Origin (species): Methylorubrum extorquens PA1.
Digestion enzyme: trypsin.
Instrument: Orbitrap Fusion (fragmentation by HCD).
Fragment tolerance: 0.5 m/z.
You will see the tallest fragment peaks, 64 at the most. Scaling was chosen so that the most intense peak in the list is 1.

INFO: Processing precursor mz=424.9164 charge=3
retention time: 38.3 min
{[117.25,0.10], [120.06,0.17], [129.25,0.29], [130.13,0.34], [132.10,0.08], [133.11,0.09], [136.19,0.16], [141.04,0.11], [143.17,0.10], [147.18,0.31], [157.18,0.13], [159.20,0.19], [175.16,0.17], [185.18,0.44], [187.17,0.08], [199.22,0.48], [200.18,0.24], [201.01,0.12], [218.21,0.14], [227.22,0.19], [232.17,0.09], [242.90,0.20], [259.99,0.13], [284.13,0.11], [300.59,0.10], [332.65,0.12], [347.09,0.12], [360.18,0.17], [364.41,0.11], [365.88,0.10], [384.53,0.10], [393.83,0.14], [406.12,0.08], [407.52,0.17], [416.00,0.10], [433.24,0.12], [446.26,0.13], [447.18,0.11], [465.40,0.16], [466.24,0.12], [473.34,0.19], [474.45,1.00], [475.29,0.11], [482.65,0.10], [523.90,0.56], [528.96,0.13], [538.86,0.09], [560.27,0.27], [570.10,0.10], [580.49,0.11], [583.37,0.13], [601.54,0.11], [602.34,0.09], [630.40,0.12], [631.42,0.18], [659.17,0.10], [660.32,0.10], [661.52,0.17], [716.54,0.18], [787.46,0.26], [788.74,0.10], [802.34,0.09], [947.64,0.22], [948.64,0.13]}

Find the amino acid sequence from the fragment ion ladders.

Neutral precursor mass: 1271.727 Da, from m/z 424.9164 at charge 3+.

y series from the C-terminal end, starting value H2O + H+ (19.018):
y1 147.18: +128.16 = K/Q
y2 218.21: +71.03 = A
y4 360.18: +141.97 = maybe A + A
y5 473.34: +113.16 = L/I
y6 601.54: +128.20 = K/Q
y7 716.54: +115.00 = D
y8 787.46: +70.92 = A
y9 947.64: +160.18 = C(+57.02)
Gap between the last y ion and the whole peptide (MH+): 325.09 = a gap (residues unknown)

The steps fix [325.09]C[Carbamidomethyl]AD(K/Q)L[141.97]A(K/Q), where a mass stands for residues that they leave open. L is written for L/I.

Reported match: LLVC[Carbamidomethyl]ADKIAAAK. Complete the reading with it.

Gap 325.09 -> LLV (325.237)
Gap 141.97 -> AA (142.074)
Its calculated mass is 1271.727 Da, and the precursor gives 1271.727.

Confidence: 0.99
Matched peaks: y1 (147.18); y2 (218.21); y4 (360.18); y5 (473.34); y6 (601.54); y7 (716.54); y8 (787.46); y9 (947.64); y9(2+) (474.45); y10(2+) (523.90); y11(2+) (580.49); b2 (227.22); y1-NH3 (130.13); a2 (199.22); y9 M+1 (948.64)